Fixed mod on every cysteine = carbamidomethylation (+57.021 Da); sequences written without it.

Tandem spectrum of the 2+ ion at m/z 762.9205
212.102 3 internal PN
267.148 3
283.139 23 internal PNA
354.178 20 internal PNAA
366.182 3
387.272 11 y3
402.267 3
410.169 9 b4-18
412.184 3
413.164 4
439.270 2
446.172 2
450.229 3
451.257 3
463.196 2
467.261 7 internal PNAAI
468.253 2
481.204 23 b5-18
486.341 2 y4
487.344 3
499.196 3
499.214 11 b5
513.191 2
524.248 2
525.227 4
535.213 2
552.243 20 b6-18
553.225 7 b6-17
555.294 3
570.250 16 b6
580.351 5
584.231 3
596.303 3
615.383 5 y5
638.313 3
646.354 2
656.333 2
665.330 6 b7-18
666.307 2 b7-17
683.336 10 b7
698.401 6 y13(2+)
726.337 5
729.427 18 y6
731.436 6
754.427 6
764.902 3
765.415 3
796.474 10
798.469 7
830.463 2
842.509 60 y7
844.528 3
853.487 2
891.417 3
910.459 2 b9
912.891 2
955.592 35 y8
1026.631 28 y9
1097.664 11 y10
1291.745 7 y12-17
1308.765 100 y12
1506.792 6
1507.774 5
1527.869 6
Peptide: ESPNAAIINEVVLR (high, 99%)
Molecular formula: C66H113N19O22
Monoisotopic mass: 1523.8308 Da
Explained intensity: 76%
From protein: Ribonuclease R (rnr, A0A0H3CAS2)
Position in protein: 532-545
Taxon: Caulobacter vibrioides
Residues whose order the peaks leave open: P3-N4, V12-R14

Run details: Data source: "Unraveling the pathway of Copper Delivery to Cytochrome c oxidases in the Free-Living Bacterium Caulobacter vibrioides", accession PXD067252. Sampled organism(s): Caulobacter vibrioides NA1000. Sample details: strain: NA1000; material: whole cells. The proteins were cleaved with trypsin. Acquisition instrument: timsTOF Pro.